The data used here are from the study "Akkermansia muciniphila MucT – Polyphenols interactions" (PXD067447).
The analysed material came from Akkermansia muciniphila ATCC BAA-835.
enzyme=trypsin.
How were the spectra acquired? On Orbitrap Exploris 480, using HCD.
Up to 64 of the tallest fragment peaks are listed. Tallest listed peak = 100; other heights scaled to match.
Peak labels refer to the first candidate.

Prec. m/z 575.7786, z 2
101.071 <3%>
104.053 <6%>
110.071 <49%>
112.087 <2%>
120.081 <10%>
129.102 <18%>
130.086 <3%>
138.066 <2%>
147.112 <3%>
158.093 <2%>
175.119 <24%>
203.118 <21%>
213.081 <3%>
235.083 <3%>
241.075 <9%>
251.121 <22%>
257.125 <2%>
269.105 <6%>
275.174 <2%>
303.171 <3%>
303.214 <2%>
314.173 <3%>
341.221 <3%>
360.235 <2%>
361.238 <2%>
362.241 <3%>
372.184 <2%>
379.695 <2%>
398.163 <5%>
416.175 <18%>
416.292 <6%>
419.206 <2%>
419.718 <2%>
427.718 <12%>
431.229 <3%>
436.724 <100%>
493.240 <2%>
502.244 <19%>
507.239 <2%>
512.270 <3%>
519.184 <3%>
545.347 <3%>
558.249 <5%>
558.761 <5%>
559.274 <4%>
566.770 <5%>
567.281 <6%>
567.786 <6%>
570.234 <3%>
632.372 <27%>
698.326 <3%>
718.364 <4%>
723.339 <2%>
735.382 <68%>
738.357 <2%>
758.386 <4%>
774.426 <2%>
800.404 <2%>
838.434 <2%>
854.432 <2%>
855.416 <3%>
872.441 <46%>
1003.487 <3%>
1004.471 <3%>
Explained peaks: y1 175.119; y2 303.214; y5 632.372; y6 735.382; y7 872.441; y7(2+) 436.724; y8 1003.487; y8(2+) 502.244; b3 416.175; b4 519.184; y1-17 158.093; y7-18 854.432; y7-17 855.416; y7-18(2+) 427.718; y8-18(2+) 493.240; b3-18 398.163; a2 251.121; parent-18(2+) 566.770; HC-28 internal 213.081; HC internal 241.075; MH internal 269.105; imm M 104.053; imm H 110.071; imm R-17 112.087; imm F 120.081
Best candidate: FMHCSELKR (prob. 99%)
Elemental formula: C49H79N15O13S2
Error: +0.3 ppm
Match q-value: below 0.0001
Source protein: UDP-N-acetylglucosamine 1-carboxyvinyltransferase (murA, B2UNJ3)
Residues: 336-344